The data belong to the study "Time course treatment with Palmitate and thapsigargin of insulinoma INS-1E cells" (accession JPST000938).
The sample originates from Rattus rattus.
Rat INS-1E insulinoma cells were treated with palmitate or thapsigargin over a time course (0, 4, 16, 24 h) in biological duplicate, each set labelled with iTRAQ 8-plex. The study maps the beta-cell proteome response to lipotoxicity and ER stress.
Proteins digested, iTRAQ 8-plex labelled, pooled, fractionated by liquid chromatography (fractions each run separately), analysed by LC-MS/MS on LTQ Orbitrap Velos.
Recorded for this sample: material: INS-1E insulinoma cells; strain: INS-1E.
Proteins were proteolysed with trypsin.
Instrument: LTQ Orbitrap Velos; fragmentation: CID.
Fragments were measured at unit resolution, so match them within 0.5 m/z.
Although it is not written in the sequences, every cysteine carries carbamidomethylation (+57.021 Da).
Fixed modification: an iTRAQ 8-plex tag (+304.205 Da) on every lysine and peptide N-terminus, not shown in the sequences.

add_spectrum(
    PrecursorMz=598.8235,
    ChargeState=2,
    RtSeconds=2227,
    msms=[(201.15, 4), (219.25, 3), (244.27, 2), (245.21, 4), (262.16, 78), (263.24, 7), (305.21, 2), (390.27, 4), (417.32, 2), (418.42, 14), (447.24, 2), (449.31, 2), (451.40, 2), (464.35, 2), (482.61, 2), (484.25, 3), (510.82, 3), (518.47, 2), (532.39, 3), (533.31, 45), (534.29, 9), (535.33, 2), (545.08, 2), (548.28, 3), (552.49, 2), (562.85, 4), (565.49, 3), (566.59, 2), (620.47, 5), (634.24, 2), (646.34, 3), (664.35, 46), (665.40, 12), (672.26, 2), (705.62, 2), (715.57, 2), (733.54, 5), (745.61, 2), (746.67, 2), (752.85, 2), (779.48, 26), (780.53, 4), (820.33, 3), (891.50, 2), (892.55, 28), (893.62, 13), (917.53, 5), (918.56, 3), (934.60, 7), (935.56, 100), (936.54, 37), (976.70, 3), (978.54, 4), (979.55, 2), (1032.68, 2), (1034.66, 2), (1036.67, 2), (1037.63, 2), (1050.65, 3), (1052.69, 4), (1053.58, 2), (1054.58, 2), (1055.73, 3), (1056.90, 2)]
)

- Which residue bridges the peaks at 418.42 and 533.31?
  It works out to 114.89, which fits aspartate (D) (residue mass 115.03).

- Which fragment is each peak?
  262.16 = y2; 464.35 = y4; 664.35 = y6; 779.48 = y7; 418.42 = b1; 533.31 = b2; 620.47 = b3; 733.54 = b4; 935.56 = b6; 244.27 = y2-H2O; 245.21 = y2-NH3; 646.34 = y6-H2O; 917.53 = b6-H2O; 534.29 = b2 isotope; 665.40 = y6 isotope; 780.53 = y7 isotope; 918.56 = b6-H2O isotope; 936.54 = b6 isotope

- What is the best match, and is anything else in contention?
  IDSISDSR
How sure: 99%
Close rivals: n/a

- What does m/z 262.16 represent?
  m/z 262.16 corresponds to y2, i.e. the last 2 residues (SR), charge 1+.

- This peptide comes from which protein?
  Zinc finger CCCH type containing 12C (Zc3h12c, A0A8I5XWR9, Rattus norvegicus), residues 768 to 775.

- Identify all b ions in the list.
  b1, b2, b3, b4 and b6.

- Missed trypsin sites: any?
  Missed cleavages: none.